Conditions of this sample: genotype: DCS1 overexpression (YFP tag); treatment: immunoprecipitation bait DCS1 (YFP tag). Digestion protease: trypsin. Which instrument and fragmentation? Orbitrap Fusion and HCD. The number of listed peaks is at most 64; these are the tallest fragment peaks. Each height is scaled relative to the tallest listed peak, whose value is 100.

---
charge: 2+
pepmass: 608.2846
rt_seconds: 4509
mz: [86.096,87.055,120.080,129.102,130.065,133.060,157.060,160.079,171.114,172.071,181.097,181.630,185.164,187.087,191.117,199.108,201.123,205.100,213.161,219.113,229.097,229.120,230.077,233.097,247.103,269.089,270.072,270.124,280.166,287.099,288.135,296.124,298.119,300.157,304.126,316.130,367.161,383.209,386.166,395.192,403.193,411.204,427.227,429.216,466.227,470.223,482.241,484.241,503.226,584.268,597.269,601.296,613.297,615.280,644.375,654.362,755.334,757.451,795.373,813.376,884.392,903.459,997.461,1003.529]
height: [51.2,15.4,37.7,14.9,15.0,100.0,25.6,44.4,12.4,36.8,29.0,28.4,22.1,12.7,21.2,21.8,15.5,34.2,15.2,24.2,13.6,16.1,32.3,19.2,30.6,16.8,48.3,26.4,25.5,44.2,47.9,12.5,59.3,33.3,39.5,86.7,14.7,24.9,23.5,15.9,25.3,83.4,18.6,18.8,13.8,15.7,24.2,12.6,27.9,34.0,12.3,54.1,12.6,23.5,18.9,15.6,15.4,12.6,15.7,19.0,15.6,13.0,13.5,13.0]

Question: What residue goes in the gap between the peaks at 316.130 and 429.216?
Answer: For a gap of 113.086, the match is leucine or isoleucine (L/I), with residue mass 113.084.

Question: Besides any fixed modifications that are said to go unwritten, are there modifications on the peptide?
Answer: Negative.

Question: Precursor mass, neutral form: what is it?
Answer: Multiplying (m/z − 1.00728) by 2 gives a neutral mass of 1214.555 Da.

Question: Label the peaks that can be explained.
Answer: 86.10 L/I immonium, 87.06 N immonium, 133.06 y1, 171.11 internal PT-CO, 172.07 internal GN, 181.10 internal PT-H2O, 199.11 internal PT, 201.12 internal TV, 230.08 y2-NH3, 247.10 y2, 287.10 y3-NH3, 288.14 a2, 298.12 b2-H2O, 300.16 internal LAD, 304.13 y3, 316.13 b2, 386.17 y4-NH3, 403.19 y4, 411.20 b3-H2O, 429.22 b3, 482.24 b4-H2O, 584.27 y6-NH3, 597.27 b5-H2O, 601.30 y6, 615.28 b5, 795.37 b7-H2O, 813.38 b7

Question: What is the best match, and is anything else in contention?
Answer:
#1 EWLADPTVGNN - 99%

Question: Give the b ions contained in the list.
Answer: b2, b3, b5 and b7.

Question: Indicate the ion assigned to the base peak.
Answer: The annotation at m/z 133.060 is y1, which stands for the last residue (N), charge 1+.

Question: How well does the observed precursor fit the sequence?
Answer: Using the theoretical m/z of 608.2857, one obtains an error of -1.7 ppm.

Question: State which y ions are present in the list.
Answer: y1, y2, y3, y4 and y6.